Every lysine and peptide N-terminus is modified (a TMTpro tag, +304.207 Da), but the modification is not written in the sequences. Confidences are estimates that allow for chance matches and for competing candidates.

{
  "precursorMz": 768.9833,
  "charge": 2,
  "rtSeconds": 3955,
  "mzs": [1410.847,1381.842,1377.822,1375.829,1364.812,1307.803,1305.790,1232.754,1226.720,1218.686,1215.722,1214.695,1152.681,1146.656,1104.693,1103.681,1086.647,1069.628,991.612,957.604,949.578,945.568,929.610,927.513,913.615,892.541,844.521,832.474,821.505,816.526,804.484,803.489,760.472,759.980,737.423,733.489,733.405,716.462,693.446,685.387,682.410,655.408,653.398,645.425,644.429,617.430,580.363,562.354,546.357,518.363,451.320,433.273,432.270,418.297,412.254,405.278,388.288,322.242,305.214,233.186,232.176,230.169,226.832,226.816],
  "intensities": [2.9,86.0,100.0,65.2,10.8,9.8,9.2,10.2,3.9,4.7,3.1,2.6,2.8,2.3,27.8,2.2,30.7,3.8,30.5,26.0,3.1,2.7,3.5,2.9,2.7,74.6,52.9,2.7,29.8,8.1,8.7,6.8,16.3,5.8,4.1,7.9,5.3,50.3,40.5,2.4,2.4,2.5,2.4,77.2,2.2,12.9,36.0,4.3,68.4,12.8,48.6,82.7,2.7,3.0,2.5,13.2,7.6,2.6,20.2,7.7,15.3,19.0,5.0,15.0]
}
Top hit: QLVAQLEK
How sure: 99%
PTMs: only the fixed ones; Elemental formula: C57[13C]14H123N13[15N]4O19; Theoretical neutral mass: 1535.9532 Da; Cleavages seen: 7 of 7
Peak labels: whole tag at 305.214, a1 at 405.278, int. LVAQ at 412.254, b1 at 433.273, y1 at 451.320, a2 at 518.363, b2 at 546.357, y2-H2O at 562.354, y2 at 580.363, a3 at 617.430, b3 at 645.425, y3 at 693.446, b4 at 716.462, p-H2O^2 at 759.980, p-NH3^2 at 760.472, y4-H2O at 803.489, y4-NH3 at 804.484, a5 at 816.526, y4 at 821.505, b5 at 844.521, y5 at 892.541, a6 at 929.610, b6 at 957.604, y6 at 991.612, b7-NH3 at 1069.628, b7 at 1086.647, y7 at 1104.693

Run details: The protein sample was treated with trypsin for digestion. The mass spectrometer used for acquisition was Orbitrap Fusion Lumos.